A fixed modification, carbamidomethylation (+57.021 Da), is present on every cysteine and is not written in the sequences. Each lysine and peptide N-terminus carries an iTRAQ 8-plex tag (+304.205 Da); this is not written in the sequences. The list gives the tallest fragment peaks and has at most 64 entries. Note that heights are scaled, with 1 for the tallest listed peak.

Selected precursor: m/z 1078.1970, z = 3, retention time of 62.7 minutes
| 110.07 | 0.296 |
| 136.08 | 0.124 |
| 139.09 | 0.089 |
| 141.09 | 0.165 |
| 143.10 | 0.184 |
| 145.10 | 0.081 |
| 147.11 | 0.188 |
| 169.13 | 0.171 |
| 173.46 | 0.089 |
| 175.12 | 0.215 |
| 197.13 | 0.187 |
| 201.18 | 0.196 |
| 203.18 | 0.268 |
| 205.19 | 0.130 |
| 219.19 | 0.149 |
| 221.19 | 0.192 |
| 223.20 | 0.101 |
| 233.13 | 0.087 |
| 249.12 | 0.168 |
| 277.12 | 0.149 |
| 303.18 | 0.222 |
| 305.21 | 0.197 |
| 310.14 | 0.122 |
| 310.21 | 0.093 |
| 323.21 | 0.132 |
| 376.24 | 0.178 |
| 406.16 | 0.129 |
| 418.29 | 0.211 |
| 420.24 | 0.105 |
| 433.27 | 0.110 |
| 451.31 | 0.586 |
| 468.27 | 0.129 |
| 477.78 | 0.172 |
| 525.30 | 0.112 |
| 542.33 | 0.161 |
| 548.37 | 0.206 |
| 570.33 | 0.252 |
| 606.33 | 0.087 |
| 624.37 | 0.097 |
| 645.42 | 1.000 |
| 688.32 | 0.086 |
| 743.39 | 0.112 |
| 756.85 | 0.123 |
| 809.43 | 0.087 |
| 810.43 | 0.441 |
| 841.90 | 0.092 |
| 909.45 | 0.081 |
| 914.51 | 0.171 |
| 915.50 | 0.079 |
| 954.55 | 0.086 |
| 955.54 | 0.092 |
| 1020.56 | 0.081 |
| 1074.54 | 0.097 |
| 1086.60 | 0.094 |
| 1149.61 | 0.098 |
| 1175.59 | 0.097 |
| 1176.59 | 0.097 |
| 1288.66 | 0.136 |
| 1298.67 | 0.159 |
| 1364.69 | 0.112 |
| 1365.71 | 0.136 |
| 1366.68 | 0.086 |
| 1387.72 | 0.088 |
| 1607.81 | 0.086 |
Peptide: AGHPFMWN[Deamidated]EHLGYVLTCPSNLGTGLR
Confidence: 85%
Next best: other (15%)
PTMs: deamidation on N8; Precursor mass error: -6.5 ppm; Bond coverage: 13 of 25; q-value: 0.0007; Measured neutral mass: 3231.569 Da
Peak identities: 110.07 H immonium, 136.08 Y immonium, 175.12 y1, 305.21 intact tag, 376.24 b1, 433.27 b2, 542.33 a3, 570.33 b3, 688.32 b9++, 756.85 b10++, 841.90 b12++, 914.51 y9, 1074.54 y10, 1175.59 y11, 1176.59 y11 isotope, 1288.66 y12, 1387.72 y13, 1607.81 y15

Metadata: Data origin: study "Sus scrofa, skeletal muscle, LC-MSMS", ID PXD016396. The sample was prepared from Sus scrofa domesticus. Protein cleavage by trypsin. Setup: Orbitrap Fusion, HCD.